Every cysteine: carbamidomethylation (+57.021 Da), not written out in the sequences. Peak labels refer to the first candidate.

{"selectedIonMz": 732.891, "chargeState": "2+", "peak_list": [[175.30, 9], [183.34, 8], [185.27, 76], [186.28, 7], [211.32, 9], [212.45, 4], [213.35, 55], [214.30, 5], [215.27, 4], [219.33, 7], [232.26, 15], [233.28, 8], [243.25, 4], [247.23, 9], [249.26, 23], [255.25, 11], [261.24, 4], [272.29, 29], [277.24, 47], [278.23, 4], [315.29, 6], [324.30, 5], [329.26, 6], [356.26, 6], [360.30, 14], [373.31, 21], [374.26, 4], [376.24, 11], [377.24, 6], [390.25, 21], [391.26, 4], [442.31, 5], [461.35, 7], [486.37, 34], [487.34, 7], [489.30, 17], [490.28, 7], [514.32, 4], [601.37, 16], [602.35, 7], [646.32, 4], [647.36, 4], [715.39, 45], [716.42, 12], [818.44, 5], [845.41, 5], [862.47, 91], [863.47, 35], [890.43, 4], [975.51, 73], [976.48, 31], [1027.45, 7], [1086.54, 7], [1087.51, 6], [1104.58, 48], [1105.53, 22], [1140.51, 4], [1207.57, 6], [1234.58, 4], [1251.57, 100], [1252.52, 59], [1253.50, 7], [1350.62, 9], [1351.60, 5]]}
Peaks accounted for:
y1 175.30
y2 272.29
y3 373.31
y4 486.37
y5 601.37
y6 716.42
y7 863.47
b2 213.35
b3 360.30
b4 489.30
y2-NH3 255.25
y3-NH3 356.26
y7-H2O 845.41
y10-H2O 1234.58
a2 185.27
a4 461.35
y3 iso1 374.26
y4 iso1 487.34
Best candidate: IVFELFN[Deamidated]DITPR (fairly confident) / IVFELFNDITPR with an M+1 precursor (doubtful)
Either deamidation, or the instrument picked a heavier isotope.
Modified residues: deamidation on N7
Elemental formula: C69H105N15O20
Intensity explained: 32%
Bonds covered: 10 of 11
Observed mass: 1463.767 Da
Order taken from the database: I1-V2

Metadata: Organism of origin: Plasmodium berghei anka. Fragment masses are of low resolution, good to about 0.5 m/z.